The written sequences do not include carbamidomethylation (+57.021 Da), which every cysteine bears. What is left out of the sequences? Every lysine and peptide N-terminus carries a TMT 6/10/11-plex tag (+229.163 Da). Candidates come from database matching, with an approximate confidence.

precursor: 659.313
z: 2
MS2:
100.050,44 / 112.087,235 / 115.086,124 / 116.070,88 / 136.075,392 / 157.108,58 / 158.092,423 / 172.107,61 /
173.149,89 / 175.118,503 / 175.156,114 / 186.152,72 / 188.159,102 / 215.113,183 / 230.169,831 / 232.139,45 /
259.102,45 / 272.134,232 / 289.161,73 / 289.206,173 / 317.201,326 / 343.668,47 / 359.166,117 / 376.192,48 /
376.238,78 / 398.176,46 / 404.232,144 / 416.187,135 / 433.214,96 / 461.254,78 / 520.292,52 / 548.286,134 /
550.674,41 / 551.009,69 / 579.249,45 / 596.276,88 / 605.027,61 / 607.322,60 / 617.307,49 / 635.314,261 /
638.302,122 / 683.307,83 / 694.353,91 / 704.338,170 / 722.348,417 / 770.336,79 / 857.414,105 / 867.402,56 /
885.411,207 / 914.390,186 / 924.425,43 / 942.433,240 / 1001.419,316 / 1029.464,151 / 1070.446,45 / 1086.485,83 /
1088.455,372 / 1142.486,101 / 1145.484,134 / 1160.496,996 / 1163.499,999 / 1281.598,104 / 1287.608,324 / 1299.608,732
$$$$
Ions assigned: 175.118 -> y1 +R; 232.139 -> y2 +G; 289.161 -> y3 +G; 376.192 -> y4 +S; 433.214 -> y5 +G; 596.276 -> y6 +Y; 683.307 -> y7 +S; 770.336 -> y8 +S; 914.390 -> y10 +GS; 1001.419 -> y11 +S; 317.201 -> b1 +S; 404.232 -> b2 +S; 461.254 -> b3 +G; 548.286 -> b4 +S; 635.314 -> b5 +S; 722.348 -> b6 +S; 885.411 -> b7 +Y; 942.433 -> b8 +G; 1029.464 -> b9 +S; 1086.485 -> b10 +G; 157.108 -> y1-H2O; 158.092 -> y1-NH3; 215.113 -> y2-NH3; 272.134 -> y3-NH3; 359.166 -> y4-NH3; 416.187 -> y5-NH3; 579.249 -> y6-NH3; 617.307 -> b5-H2O; 704.338 -> b6-H2O; 867.402 -> b7-H2O; 924.425 -> b8-H2O; 289.206 -> a1; 376.238 -> a2; 520.292 -> a4; 607.322 -> a5; 694.353 -> a6; 857.414 -> a7; 259.102 -> internal-GSGG; 112.087 -> imm(R-NH3); 136.075 -> imm(Y); 230.169 -> tag ion
Proposed peptide: SSGSSSYGSGGR
Confidence: 99%
Mods: only the fixed ones | Elemental formula: C49[13C]4H85N16[15N]O22 | Matched intensity: 59% | Cleavages seen: 11 of 11 | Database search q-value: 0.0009 | Taxon: Homo sapiens | Measured neutral mass: 1316.611 Da | Termini: one end was not made by the enzyme | Order not fixed by the main ion series: none

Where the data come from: The biological source of the sample is Nematostella vectensis. Protein cleavage by trypsin. Source instrument: Q Exactive.